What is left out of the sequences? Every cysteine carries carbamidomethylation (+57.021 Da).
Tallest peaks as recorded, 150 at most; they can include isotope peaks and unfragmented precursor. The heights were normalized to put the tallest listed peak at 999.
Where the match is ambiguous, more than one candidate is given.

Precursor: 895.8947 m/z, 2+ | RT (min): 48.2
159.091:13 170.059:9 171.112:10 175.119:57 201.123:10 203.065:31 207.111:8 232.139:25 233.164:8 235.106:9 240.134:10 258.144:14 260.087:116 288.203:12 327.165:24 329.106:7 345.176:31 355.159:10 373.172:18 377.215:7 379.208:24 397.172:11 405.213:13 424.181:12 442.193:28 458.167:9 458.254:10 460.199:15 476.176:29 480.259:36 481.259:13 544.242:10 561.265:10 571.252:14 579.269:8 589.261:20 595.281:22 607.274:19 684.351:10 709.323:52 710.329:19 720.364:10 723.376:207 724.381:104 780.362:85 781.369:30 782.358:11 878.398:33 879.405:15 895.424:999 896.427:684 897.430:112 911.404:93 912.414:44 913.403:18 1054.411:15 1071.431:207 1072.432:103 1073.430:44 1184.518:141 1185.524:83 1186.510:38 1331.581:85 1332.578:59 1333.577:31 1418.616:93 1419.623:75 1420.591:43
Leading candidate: SDGLSFLCMANDTFGR
Assignment confidence: 99%
Modifications: only the fixed ones
Molecular formula: C75H115N21O26S2
Explained intensity: 42%
Cleavages seen: 14 of 15
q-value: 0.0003
Neutral mass: 1789.775 Da
Ions assigned:
171.112: int GL
175.119: y(1)+
201.123: int LS
203.065: b(2)+
207.111: int SF-CO
232.139: y(2)+
235.106: int SF
240.134: int GLS-H2O
258.144: int GLS
260.087: b(3)+
345.176: a(4)+
355.159: b(4)-H2O+
373.172: b(4)+
379.208: y(3)+
405.213: int GLSF
442.193: b(5)-H2O+
460.199: b(5)+
480.259: y(4)+
481.259: y(4)+ 13C
589.261: b(6)-H2O+
595.281: y(5)+
607.274: b(6)+
709.323: y(6)+
710.329: y(6)+ 13C
720.364: b(7)+
780.362: y(7)+
781.369: y(7)+ 13C
911.404: y(8)+
912.414: y(8)+ 13C
1054.411: y(9)-NH3+
1071.431: y(9)+
1072.432: y(9)+ 13C
1073.430: y(9)+ 13C2
1184.518: y(10)+
1185.524: y(10)+ 13C
1331.581: y(11)+
1332.578: y(11)+ 13C
1333.577: y(11)+ 13C2
1418.616: y(12)+
1419.623: y(12)+ 13C

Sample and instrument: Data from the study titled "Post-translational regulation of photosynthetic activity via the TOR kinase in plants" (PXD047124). Derived from Nicotiana benthamiana. Sample conditions: material: leaf; treatment: biotin labelling; time: 30 min; extract: streptavidin enrichment of biotinylated proteins. The sample was digested using trypsin. Instrument: Q Exactive (fragmentation by HCD).